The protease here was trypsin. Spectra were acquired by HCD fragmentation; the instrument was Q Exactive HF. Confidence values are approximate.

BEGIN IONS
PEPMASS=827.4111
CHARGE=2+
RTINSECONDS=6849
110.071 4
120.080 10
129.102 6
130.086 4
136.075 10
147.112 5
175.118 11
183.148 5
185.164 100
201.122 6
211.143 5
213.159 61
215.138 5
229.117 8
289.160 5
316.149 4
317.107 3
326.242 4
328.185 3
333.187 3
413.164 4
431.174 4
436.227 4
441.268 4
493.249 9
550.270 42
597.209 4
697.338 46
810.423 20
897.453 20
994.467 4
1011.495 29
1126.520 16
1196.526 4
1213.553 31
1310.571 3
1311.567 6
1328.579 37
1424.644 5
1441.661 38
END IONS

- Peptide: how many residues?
  It has 15 residues.

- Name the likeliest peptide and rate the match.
  IVLDSDNSLFGGFNR - 99%

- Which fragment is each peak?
  a2 (185.16), b2 (213.16), y6 (697.34), y5 (550.27), y13 (1441.66), y12 (1328.58), y11 (1213.55), y9 (1011.50), y7 (810.42), y8 (897.45), y10 (1126.52), y1 (175.12), F immonium (120.08), y4 (493.25), int. LD (229.12), int. SL (201.12), y13-NH3 (1424.64), y2 (289.16), int. LDS (316.15), y3 (436.23), int. LDSD (431.17), b3 (326.24), y9-NH3 (994.47), y11-NH3 (1196.53), b4 (441.27), int. VLD (328.19), y12-H2O (1310.57), int. SDN (317.11)

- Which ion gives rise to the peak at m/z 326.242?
  The signal at m/z 326.242 corresponds to b3, namely the first 3 residues (IVL), charge 1+.

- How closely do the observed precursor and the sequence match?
  Theoretical m/z = 827.4152, thus error = -4.9 ppm.

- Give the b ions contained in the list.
  b2, b3 and b4.

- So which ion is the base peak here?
  m/z 185.164 corresponds to a2, i.e. the first 2 residues (IV), charge 1+, minus CO.